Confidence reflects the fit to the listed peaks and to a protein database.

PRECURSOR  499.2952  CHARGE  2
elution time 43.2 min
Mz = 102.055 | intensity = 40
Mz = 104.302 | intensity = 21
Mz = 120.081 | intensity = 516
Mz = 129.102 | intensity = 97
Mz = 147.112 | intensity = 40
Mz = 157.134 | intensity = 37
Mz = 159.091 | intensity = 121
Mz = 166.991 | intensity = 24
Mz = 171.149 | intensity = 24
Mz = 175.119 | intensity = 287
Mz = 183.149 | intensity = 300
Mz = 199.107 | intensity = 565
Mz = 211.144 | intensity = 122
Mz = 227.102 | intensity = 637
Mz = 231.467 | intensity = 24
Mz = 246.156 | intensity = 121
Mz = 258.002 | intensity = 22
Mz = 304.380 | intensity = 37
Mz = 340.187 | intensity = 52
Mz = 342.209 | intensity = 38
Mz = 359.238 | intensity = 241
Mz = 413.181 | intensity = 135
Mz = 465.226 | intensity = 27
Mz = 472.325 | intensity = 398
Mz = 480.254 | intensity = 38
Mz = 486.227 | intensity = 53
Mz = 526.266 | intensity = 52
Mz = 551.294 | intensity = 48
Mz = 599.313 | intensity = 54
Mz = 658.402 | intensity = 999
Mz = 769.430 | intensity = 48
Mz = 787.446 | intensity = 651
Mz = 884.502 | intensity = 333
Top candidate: LPEWLLAR
Match probability: 99%
Formula: C48H76N12O11 | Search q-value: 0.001 | Neutral mass: 996.576 Da | Order not shown by the fragments: none
Assigned peaks: 102.055 -> immonium E | 159.091 -> immonium W | 175.119 -> y1 | 183.149 -> a2 | 199.107 -> internal PE-CO | 211.144 -> b2 | 227.102 -> internal PE | 246.156 -> y2 | 340.187 -> b3 | 359.238 -> y3 | 413.181 -> internal PEW | 472.325 -> y4 | 526.266 -> b4 | 658.402 -> y5 | 769.430 -> y6-H2O | 787.446 -> y6 | 884.502 -> y7

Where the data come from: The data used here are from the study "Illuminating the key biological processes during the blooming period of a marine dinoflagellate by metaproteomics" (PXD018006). Organism of origin: Prorocentrum donghaiense. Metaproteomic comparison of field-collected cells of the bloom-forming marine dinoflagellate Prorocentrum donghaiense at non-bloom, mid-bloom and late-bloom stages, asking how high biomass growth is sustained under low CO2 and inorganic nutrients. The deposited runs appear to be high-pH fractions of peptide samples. Recorded for this sample: material: cells (field phytoplankton); setting: coastal sea, dinoflagellate bloom area; extract: tryptic peptides, high-pH reversed-phase fraction. Enzyme used for proteolysis: trypsin. Which instrument and fragmentation? Q Exactive HF and HCD.